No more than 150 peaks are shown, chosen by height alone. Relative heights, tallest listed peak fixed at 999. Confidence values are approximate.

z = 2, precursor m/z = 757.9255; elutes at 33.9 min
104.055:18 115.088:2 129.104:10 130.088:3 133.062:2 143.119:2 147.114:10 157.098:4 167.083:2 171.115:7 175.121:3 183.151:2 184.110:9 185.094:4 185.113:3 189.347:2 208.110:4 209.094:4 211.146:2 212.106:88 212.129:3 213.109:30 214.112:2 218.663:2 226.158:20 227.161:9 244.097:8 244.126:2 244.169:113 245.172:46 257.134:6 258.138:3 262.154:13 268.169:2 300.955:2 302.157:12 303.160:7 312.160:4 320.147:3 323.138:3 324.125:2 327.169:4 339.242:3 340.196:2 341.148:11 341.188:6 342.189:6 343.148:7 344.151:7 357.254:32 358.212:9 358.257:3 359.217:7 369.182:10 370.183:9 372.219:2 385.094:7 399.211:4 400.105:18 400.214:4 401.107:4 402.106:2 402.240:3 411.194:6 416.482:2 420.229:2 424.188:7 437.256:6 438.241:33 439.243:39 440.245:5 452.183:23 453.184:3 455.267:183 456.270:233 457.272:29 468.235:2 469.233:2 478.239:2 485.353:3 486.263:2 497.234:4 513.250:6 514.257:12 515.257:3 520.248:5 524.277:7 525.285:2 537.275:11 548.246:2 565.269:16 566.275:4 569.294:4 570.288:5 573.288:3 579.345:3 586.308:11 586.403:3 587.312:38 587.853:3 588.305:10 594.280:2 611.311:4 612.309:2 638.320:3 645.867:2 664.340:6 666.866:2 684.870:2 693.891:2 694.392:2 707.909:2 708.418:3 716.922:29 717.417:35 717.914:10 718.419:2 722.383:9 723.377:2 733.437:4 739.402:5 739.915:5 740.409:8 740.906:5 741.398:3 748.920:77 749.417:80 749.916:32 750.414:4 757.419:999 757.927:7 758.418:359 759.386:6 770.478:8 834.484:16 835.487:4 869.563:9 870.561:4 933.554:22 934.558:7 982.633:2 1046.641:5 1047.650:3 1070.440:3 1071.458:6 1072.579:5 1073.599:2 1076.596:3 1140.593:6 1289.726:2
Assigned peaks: y1 +K at 147.114; y3 +PL at 357.254; y4 +K at 485.353; y5 +T at 586.403; y6 +M[Oxidation] at 733.437; y7 +T at 834.484; y8 +V at 933.554; y9 +I at 1046.641; y10++ +Q at 587.853; y11 +D at 1289.726; y12++ +P at 693.891; b3 +QPD at 341.148; b12++ at 684.870; y1-H2O at 129.104; y1-NH3 at 130.088; y3-H2O at 339.242; y6-H2O++ at 358.212; y10-NH3++ at 579.345; b2-H2O at 208.110; b2-NH3 at 209.094; b3-H2O at 323.138; b3-NH3 at 324.125; b4-NH3 at 452.183; b5-NH3 at 565.269; b6-NH3 at 664.340; b10-H2O at 1140.593; precursor-H2O++ at 748.920; precursor-NH3++ at 749.417; precursor++ at 757.927; TM[Oxidation]TK internal at 478.239; imm(M) at 104.055; y3 isotope at 358.257; b4-NH3 isotope at 453.184; b5-NH3 isotope at 566.275; y12++ isotope at 694.392; precursor-NH3++ isotope at 749.916; precursor-NH3++ 2nd isotope at 750.414; y7 isotope at 835.487; y8 isotope at 934.558; y9 isotope at 1047.650
Suggested sequence: QPDQIVTM[Oxidation]TKPLK, good
Formula: C66H115N17O21S
Monoisotopic mass: 1513.8174 Da
Cleavages seen: 11 of 12
Protein match: PhnD/SsuA/transferrin family substrate-binding protein (C122C_0268, A0A9Q3SWY1)
Position in protein: 50-62
Residues whose order the peaks leave open: P11-L12

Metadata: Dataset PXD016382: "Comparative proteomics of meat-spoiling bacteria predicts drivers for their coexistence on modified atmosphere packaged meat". The sample: material: bacterial cells; medium: meat simulation medium; time: exponential growth phase. Cleavage enzyme: trypsin. Acquired on Q Exactive HF-X with HCD.